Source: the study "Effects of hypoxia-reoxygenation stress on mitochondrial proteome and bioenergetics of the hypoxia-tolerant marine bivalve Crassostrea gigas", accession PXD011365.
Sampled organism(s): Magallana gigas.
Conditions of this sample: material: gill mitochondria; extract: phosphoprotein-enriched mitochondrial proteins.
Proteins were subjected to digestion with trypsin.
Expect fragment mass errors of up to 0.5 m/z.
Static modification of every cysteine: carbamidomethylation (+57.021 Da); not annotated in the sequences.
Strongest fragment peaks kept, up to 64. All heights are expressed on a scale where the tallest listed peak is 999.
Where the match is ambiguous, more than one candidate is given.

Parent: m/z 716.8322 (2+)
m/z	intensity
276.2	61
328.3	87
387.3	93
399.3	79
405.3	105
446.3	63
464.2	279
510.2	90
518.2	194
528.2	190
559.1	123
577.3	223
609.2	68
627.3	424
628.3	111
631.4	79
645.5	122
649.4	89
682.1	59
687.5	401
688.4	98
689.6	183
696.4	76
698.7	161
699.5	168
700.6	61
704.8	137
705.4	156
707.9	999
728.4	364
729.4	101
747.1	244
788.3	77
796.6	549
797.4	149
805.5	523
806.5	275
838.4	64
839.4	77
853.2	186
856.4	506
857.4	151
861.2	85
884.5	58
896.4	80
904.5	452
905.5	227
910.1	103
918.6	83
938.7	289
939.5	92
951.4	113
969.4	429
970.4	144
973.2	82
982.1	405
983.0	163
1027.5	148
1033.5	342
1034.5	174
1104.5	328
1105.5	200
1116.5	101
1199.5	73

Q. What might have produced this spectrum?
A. GGSDFLQTYTESK
Estimated probability: 99%
Other possibilities: none close

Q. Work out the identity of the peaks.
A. 464.2 y4 or b5 | 577.3 b6 | 609.2 y5-H2O | 627.3 y5 | 628.3 y5 M+1 | 705.4 b7 | 707.9 precursor-H2O++ | 728.4 y6 | 729.4 y6 M+1 | 788.3 b8-H2O | 838.4 y7-H2O | 839.4 y7-NH3 | 856.4 y7 | 857.4 y7 M+1 | 951.4 b9-H2O | 969.4 y8 or b9 | 1116.5 y9 | 1199.5 b11

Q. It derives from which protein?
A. Methyltransferase FkbM domain-containing protein (A0A8W8KZ75), residues 282 to 294; the same sequence is also encoded elsewhere (other genes: 2).

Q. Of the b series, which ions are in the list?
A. b6, b7 and b11.

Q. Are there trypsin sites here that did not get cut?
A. Count: 0.